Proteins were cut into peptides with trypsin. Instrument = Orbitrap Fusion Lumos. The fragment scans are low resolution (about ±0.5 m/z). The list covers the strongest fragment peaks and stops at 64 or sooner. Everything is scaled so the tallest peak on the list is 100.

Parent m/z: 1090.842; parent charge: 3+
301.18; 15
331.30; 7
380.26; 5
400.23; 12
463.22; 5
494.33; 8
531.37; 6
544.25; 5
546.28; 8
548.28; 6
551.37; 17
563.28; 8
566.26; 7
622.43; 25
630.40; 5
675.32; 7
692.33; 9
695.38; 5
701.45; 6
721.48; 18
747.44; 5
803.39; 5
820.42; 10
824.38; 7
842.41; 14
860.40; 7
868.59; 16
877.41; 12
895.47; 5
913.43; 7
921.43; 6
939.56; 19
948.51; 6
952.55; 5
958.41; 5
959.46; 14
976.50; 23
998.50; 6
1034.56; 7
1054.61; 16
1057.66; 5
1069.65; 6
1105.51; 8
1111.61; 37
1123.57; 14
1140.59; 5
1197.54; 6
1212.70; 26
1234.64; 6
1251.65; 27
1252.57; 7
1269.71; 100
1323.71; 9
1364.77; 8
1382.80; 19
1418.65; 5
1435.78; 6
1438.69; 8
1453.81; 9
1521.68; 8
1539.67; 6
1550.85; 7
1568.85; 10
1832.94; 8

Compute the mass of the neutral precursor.
A neutral mass of 3269.504 Da follows from (m/z − 1.00728) × 3.

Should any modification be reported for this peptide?
No modification to report.

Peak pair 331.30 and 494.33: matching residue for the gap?
The gap comes to 163.03. The residue that fits is tyrosine (Y), residue mass 163.06.

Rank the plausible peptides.
NGEVYEQGVFEADTYDAIGTGDAFVAGYLAK - secure

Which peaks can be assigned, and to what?
- 1269.71: y13
- 1111.61: y11
- 1251.65: y13-H2O
- 1212.70: y12
- 622.43: y6
- 976.50: b9
- 939.56: y9
- 1382.80: y14
- 721.48: y7
- 551.37: y5
- 868.59: y8
- 1054.61: y10
- 301.18: b3
- 1123.57: b10
- 959.46: b9-NH3
- 400.23: b4
- 877.41: b8
- 820.42: b7
- 1568.85: y16
- 1323.71: b12
- 692.33: b6
- 1453.81: y15
- 1105.51: b10-H2O
- 546.28: b5-NH3
- 1438.69: b13
- 494.33: y4
- 1364.77: y14-H2O
- 1521.68: b14-H2O
- 1832.94: y18
- 563.28: b5
- 860.40: b8-NH3
- 331.30: y3
- 675.32: b6-NH3
- 1539.67: b14
- 1435.78: y15-H2O
- 948.51: a9
- 1234.64: b11-H2O
- 1197.54: y23++
- 803.39: b7-NH3
- 958.41: b9-H2O